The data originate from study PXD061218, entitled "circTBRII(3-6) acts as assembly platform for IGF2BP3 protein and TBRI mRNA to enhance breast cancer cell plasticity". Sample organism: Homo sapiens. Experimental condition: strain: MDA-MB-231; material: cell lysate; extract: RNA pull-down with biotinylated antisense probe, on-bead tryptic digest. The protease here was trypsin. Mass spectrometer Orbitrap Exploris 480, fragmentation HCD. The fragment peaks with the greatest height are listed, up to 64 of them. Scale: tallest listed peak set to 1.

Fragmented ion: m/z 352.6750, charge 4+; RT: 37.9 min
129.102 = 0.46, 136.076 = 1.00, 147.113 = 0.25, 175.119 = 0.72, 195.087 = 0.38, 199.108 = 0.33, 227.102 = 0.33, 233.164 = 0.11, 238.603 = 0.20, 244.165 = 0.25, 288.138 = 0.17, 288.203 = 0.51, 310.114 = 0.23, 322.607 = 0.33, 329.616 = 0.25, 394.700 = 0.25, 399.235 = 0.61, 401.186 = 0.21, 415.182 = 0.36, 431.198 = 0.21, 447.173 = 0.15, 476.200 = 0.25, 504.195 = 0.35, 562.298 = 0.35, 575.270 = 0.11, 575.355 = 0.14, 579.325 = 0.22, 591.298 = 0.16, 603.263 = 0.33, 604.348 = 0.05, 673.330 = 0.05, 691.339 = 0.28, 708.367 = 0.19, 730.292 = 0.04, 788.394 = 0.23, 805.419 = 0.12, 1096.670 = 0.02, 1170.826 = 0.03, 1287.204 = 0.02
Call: VGHDGHPEYQIR (good, 90%)
From protein: Cullin-7 (CUL7, Q14999); Protein positions: 30-41; Taxon: Homo sapiens; Order taken from the database: V1-H6, Y9-Q10
Fragment matches: 175.119: y1; 288.203: y2; 579.325: y4; 708.367: y5; 805.419: y6; 603.263: b6; 415.182: b8²⁺; 399.235: y3-NH3; 562.298: y4-NH3; 691.339: y5-NH3; 788.394: y6-NH3; 394.700: y6-NH3²⁺; 129.102: a2; 575.270: a6; 195.087: int(GH); 199.108: int(PE-CO); 227.102: int(PE); 310.114: int(GHD); 447.173: int(HDGH); 136.076: imm(Y)